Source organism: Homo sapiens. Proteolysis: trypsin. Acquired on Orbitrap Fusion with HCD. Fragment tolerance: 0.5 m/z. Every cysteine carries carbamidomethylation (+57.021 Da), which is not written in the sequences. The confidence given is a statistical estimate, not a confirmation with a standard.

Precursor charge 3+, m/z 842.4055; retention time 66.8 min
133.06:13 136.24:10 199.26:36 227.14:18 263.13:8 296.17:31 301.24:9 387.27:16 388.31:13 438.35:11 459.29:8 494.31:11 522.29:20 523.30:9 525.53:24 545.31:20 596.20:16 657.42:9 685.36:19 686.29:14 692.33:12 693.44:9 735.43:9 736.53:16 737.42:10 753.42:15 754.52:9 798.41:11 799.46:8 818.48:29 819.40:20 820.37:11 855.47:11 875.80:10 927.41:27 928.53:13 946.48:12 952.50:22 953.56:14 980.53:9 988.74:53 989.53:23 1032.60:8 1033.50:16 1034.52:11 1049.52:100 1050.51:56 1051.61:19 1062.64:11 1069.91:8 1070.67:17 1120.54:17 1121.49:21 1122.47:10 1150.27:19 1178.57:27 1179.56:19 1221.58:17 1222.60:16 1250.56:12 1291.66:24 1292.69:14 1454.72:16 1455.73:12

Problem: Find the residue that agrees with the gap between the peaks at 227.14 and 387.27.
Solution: The interval measures 160.13 and matches cysteine (C) with carbamidomethylation, residue mass 160.03.

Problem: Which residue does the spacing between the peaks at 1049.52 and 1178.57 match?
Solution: Gap of 129.05 observed, consistent with residue mass 129.04 for glutamate (E).

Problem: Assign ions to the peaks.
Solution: [(545.31, "y4"), (692.33, "y5"), (855.47, "y6"), (952.50, "y7"), (1049.52, "y8"), (1178.57, "y9"), (1291.66, "y10"), (1454.72, "y11"), (875.80, "y14^2"), (988.74, "y16^2"), (1069.91, "y17^2"), (1150.27, "y18^2"), (227.14, "b2"), (387.27, "b3"), (199.26, "a2"), (522.29, "a4"), (953.56, "y7 M+1"), (1050.51, "y8 M+1"), (1179.56, "y9 M+1"), (1292.69, "y10 M+1"), (1455.73, "y11 M+1")]

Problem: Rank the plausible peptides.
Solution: IICYPETGHYIEPPYFPLCR 0.99